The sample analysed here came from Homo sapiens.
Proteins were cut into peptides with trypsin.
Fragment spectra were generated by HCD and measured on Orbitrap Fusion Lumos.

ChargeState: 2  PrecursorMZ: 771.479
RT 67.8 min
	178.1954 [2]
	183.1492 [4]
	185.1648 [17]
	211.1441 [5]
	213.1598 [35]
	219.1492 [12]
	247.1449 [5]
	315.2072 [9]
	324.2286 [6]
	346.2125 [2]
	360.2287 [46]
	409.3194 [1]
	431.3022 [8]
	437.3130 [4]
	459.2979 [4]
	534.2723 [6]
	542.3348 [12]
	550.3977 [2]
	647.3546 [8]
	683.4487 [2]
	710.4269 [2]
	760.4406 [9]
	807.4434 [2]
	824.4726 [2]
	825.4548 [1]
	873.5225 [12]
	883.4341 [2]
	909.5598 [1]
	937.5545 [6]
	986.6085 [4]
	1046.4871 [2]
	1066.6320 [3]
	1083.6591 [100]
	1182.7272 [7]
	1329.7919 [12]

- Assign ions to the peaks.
  534.2723 (y4); 647.3546 (y5 +L); 760.4406 (y6 +L); 873.5225 (y7 +L); 986.6085 (y8 +L); 1083.6591 (y9 +P); 542.3348 (y9++); 1182.7272 (y10 +V); 1329.7919 (y11 +F); 213.1598 (b2 +LV); 360.2287 (b3 +F); 459.2979 (b4 +V); 1066.6320 (y9-NH3); 185.1648 (a2); 431.3022 (a4); 183.1492 (int. PL-CO); 211.1441 (int. PL); 219.1492 (int. VF-CO); 247.1449 (int. VF); 324.2286 (int. PLL); 346.2125 (int. VFV); 437.3130 (int. PLLL); 550.3977 (int. PLLLL); 710.4269 (int. PLLLLC(+57.02))

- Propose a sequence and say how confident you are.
  LVFVPLLLLC(+57.02)NIK (0.99)

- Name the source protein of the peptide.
  Equilibrative nucleoside transporter 1 (SLC29A1, Q99808), residues 369 to 381.

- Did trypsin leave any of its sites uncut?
  None present.

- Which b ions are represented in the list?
  b2, b3 and b4.

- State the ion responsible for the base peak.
  The signal at m/z 1083.6591 corresponds to y9, namely the last 9 residues (PLLLLCNIK), charge 1+.